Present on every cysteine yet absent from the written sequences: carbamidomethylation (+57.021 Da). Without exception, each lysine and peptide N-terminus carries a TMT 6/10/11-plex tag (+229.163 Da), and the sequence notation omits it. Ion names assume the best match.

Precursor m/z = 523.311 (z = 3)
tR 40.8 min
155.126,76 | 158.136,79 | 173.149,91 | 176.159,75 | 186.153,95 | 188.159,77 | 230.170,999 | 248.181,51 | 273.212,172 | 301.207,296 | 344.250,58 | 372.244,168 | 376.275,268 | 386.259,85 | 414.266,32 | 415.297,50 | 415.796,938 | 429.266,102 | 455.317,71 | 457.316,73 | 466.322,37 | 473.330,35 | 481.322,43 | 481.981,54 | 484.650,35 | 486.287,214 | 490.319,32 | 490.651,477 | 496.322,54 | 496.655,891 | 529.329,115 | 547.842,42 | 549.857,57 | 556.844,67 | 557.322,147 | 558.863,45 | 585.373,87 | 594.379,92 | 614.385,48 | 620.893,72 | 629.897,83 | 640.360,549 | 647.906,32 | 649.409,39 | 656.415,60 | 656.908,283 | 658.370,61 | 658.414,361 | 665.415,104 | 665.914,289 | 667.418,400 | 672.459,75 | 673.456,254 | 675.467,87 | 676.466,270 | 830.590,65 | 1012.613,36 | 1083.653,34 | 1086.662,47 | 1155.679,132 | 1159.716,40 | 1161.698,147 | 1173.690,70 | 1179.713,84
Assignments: y1 +K 376.275, y3 +PK 830.590, y3++ 415.796, b1 +A 301.207, b2 +A 372.244, b3 +G 429.266, b4 +G 486.287, b5 +A 557.322, y4-H3PO4++ 457.316, y7-H3PO4++ 549.857, y8-H3PO4++ 585.373, b6-H3PO4 640.360, b8-H3PO4++ 547.842, a1 273.212, a2 344.250, a5 529.329, precursor-H3PO4+++ 490.651, cleaved tag 230.170
Top candidate: AAGGAT(+79.97)PKK
Conf.: secure, 99%
Calculated monoisotopic mass: 1566.9103 Da
Species: Homo sapiens
Neutral mass: 1566.911 Da
Stretches of unproven order: P7-K8

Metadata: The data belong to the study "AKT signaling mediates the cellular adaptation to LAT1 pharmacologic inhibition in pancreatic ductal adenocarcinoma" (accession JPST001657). Taxon: Homo sapiens. Protease: trypsin. Data were collected on Q Exactive.